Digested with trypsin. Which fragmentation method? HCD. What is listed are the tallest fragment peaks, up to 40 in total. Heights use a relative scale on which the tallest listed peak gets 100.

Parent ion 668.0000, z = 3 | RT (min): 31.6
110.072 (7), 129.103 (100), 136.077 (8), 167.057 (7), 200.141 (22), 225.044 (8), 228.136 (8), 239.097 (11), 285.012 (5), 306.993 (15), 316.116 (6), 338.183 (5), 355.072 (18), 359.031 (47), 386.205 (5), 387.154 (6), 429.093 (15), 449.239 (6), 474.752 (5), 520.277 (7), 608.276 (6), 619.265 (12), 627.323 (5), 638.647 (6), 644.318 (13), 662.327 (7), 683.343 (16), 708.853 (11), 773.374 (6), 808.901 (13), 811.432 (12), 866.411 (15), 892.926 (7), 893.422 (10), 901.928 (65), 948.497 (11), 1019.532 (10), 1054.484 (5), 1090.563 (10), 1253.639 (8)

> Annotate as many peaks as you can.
[(110.07, "immonium H"), (129.10, "y1-H2O"), (136.08, "immonium Y"), (200.14, "b2"), (316.12, "internal-DAE"), (386.21, "b4"), (387.15, "internal-ADAE"), (449.24, "y4"), (474.75, "y8++"), (520.28, "y5"), (627.32, "y11++"), (644.32, "y17+++"), (662.33, "p-NH3+++"), (683.34, "y6"), (708.85, "y12++"), (773.37, "y13++"), (808.90, "y14++"), (811.43, "y7"), (866.41, "y15++"), (892.93, "y16-H2O++"), (893.42, "y16-NH3++"), (901.93, "y16++"), (948.50, "y8"), (1019.53, "y9"), (1054.48, "b10"), (1090.56, "y10"), (1253.64, "y11")]

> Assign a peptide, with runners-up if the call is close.
AKADAEYYAAHKYATSNK (prob. 99%)